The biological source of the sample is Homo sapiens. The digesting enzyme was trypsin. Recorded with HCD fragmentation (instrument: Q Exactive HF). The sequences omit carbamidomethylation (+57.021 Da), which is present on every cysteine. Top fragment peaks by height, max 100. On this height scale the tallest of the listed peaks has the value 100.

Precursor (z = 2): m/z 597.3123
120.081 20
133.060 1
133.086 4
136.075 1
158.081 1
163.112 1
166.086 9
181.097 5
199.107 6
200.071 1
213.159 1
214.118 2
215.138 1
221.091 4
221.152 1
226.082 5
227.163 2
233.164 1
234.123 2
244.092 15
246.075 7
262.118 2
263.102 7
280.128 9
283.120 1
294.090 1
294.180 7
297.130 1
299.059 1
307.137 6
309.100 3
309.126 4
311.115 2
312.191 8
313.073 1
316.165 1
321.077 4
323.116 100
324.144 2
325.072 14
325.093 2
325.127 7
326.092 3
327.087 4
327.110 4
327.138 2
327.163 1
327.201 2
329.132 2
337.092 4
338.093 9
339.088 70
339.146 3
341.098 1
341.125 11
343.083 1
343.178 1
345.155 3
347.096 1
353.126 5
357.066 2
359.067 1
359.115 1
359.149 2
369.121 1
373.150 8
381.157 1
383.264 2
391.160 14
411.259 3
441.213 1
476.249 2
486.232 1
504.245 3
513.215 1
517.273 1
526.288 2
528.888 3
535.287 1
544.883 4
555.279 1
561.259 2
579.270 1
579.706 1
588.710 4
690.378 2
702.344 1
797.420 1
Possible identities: {"ENFIPTIVNF": "near certain"}
PTMs: none; Theoretical neutral mass: 1192.6128 Da; Mass error: -2.3 ppm; Bond coverage: 6 of 9; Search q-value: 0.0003; Protein match: Cytoplasmic dynein 1 heavy chain 1 (DYNC1H1, Q14204); Precursor neutral mass: 1192.610 Da; Specificity: one end was not made by the enzyme; Stretches of unproven order: E1-N2, P5-T6, I7-V8
Peak labels:
120.08  imm. F
166.09  y1
226.08  b2-H2O
244.09  b2
262.12  y2-H2O
263.10  y2-NH3
280.13  y2
294.18  internal IPT-H2O
312.19  internal IPT
327.20  internal IVN
373.15  b3-H2O
391.16  b3
411.26  internal PTIV
476.25  a4
486.23  b4-H2O
504.25  b4
690.38  y6
702.34  b6
797.42  b7-H2O